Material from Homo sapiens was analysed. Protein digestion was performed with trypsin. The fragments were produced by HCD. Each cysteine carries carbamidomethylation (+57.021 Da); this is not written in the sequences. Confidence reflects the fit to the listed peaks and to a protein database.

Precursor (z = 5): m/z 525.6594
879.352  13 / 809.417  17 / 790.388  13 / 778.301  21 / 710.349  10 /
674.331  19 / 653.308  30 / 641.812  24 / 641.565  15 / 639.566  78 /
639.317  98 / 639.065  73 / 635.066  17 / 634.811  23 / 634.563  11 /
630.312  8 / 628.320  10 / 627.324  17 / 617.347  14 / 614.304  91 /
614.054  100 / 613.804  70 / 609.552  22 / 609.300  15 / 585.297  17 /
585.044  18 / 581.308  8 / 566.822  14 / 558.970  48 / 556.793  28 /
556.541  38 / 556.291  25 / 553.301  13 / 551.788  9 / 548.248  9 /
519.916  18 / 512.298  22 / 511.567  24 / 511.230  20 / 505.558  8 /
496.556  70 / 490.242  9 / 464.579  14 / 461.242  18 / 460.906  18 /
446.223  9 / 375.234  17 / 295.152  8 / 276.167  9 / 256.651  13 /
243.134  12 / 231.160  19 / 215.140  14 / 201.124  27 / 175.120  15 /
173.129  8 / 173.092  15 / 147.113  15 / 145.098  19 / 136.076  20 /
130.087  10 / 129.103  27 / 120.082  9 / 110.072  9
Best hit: ATDDFREDGRLVEKTTYDHVTR (90%)
PTMs: none
Formula: C111H174N34O40
Calculated monoisotopic mass: 2623.2627 Da
Precursor mass error: -0.8 ppm
Bonds covered: 9 of 21
From protein: Pseudouridylate synthase TRUB2, mitochondrial (TRUB2, O95900)
Species: Homo sapiens
Observed mass: 2623.261 Da
Identified fragments: 175.12 [y1], 276.17 [y2], 375.23 [y3], 512.30 [y4], 256.65 [y4++], 627.32 [y5], 790.39 [y6], 446.22 [y7++], 558.97 [y14+++], 173.09 [b2], 551.79 [y9-H2O++], 145.10 [a2], 110.07 [imm(H)], 120.08 [imm(F)], 136.08 [imm(Y)]